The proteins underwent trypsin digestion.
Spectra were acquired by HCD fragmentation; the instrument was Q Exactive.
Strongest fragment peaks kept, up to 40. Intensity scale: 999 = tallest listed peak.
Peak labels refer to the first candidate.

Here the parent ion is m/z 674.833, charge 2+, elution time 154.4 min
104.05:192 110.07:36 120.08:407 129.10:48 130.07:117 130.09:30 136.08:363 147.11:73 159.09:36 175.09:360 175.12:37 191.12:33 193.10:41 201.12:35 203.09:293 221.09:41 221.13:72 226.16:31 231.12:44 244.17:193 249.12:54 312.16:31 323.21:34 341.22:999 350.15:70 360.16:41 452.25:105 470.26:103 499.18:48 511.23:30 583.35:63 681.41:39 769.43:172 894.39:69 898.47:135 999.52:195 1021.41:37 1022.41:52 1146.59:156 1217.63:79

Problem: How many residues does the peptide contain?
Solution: 11 residues in total.

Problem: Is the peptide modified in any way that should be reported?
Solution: No.

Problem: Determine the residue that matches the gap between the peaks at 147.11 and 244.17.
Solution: The gap comes to 97.06. The residue that fits is proline (P), residue mass 97.05.

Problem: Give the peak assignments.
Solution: {"341.22": "y3", "120.08": "immonium F", "175.09": "a2", "203.09": "b2", "999.52": "y8", "244.17": "y2", "104.05": "immonium M", "769.43": "y6", "1146.59": "y9", "898.47": "y7", "452.25": "y4-H2O", "470.26": "y4", "1217.63": "y10", "147.11": "y1", "221.13": "FT-CO internal", "350.15": "b3", "583.35": "y5", "249.12": "FT internal", "129.10": "y1-H2O", "159.09": "immonium W", "323.21": "y3-H2O", "226.16": "y2-H2O", "130.09": "y1-NH3"}

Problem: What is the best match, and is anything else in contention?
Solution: MAFTEWIEPPK
Certainty: very high